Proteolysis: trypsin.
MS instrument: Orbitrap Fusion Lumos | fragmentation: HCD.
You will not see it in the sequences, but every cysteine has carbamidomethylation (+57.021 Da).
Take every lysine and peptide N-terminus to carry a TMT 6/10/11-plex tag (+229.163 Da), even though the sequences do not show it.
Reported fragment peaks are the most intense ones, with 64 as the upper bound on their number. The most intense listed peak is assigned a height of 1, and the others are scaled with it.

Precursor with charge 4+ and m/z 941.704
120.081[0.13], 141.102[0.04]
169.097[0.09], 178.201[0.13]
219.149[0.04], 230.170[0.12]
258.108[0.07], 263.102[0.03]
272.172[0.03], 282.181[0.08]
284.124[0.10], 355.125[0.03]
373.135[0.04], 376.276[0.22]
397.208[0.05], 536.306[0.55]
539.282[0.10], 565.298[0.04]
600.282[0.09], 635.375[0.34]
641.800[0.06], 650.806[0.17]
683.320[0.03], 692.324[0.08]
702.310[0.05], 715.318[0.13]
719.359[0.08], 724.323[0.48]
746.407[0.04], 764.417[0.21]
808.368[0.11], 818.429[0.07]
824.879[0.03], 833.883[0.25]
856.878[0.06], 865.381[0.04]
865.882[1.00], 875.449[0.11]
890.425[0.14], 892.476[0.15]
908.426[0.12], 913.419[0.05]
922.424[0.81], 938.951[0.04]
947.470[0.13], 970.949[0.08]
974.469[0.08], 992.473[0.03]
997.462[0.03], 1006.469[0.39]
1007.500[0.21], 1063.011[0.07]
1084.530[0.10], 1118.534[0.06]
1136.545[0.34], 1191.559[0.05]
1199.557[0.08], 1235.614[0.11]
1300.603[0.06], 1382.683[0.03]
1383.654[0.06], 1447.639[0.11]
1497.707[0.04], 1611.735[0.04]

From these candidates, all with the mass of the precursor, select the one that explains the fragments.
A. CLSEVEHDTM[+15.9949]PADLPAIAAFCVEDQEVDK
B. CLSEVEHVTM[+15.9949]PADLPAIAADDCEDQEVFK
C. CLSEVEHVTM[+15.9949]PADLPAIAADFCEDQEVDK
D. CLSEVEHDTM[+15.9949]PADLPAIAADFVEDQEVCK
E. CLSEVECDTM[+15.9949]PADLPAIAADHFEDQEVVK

D - CLSEVEHDTM[+15.9949]PADLPAIAADFVEDQEVCK. The b and y ion matches total 18 for A, 6 for B, 6 for C, 27 for D and 4 for E.

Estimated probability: 99%
Peak assignments:
b13++ 865.882
b14++ 922.424
y2 536.306
b10++ 724.323
b16++ 1006.469
y3 635.375
y7 1136.545
y1 376.276
y4 764.417
y6 1007.500
b9++ 650.806
y5 892.476
b6 947.470
imm(F) 120.081
b10-H2O++ 715.318
tag ion 230.170
y5-NH3 875.449
b10 1447.639
y8 1235.614
b12++ 808.368
int. PAD 284.124
b7 1084.530
int. PAIAAD 539.282
int. PA 169.097
b8++ 600.282
b4 719.359
int. LPA 282.181
b15++ 970.949
b8 1199.557
int. QE 258.108
b5 818.429
b17++ 1063.011
b9-H2O++ 641.800
b9 1300.603
y7-H2O 1118.534
b13-H2O++ 856.878
b20++ 1191.559
int. PADL 397.208
b14-H2O++ 913.419
int. EDQ 373.135
y4-H2O 746.407
y10 1497.707
int. PADLPA 565.298
int. PA-CO 141.102
y9 1382.683
int. EDQ-H2O 355.125
b16-H2O++ 997.462
int. DF 263.102